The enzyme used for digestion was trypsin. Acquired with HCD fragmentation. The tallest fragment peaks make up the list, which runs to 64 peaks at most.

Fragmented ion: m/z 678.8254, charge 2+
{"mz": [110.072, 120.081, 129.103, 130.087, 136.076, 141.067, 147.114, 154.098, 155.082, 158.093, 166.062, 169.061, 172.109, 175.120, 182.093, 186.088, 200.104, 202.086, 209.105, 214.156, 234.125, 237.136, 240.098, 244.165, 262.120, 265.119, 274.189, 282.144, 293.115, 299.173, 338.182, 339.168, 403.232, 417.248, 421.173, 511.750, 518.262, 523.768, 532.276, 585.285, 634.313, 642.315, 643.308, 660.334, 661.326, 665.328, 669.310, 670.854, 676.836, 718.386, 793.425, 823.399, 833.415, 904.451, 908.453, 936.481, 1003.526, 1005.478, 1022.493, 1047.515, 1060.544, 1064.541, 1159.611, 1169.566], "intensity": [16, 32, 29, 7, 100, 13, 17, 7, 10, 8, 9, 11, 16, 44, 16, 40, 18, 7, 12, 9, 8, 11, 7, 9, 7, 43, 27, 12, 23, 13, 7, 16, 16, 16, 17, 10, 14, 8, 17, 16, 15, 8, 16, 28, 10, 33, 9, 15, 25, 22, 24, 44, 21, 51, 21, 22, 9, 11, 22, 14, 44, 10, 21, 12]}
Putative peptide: YEQLYQDNGVK 99%
Monoisotopic mass: 1355.6357 Da; Matched intensity: 34%; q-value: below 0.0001; Observed mass: 1355.636 Da; Order not shown by the fragments: Y1-E2, N8-V10
Peak annotations: 136.08 is Y immonium, 823.40 is y7, 265.12 is a2, 129.10 is y1-H2O, 660.33 is y6, 293.12 is b2, 936.48 is y8, 421.17 is b3, 532.28 is y5, 147.11 is y1, 643.31 is y6-NH3, 417.25 is y4, 1047.52 is y9-NH3, 1064.54 is y9, 523.77 is y9-H2O++, 130.09 is y1-NH3